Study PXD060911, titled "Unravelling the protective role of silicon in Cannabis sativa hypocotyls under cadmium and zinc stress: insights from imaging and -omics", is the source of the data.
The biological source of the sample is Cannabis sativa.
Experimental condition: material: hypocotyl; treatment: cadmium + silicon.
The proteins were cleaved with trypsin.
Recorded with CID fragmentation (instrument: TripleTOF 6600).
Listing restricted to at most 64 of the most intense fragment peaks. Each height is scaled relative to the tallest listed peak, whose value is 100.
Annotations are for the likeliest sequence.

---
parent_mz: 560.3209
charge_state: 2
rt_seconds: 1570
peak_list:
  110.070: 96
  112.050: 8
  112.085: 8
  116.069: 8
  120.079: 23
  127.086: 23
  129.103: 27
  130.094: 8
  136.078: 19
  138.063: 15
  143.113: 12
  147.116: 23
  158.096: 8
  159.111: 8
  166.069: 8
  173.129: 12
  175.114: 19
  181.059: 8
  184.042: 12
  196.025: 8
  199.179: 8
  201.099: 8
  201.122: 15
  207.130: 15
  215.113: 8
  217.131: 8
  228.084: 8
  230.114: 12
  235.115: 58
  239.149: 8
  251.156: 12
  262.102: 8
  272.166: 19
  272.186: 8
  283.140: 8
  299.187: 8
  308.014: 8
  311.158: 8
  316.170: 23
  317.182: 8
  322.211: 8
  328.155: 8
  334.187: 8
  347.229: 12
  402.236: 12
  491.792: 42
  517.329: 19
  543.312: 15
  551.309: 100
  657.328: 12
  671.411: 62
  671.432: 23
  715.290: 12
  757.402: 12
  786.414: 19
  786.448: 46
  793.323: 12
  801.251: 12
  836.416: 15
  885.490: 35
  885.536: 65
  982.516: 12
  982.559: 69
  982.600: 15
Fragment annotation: 551.309 (precursor-H2O^2); 110.070 (Imm-H); 982.559 (y10); 671.411 (y7); 235.115 (b2); 786.448 (y8); 491.792 (y10^2); 757.402 (b8-H2O); 112.085 (Imm-R-NH3); 215.113 (y2-NH3); 299.187 (y6-NH3^2); 334.187 (b3)
Candidate: HPVDGVLGIGR - high, 90%
Modifications: none | Chemical formula: C49H82N16O14 | Theoretical neutral mass: 1118.6196 Da | Mass error: +6.8 ppm | Matched intensity: 41% | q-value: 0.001 | Observed mass: 1118.627 Da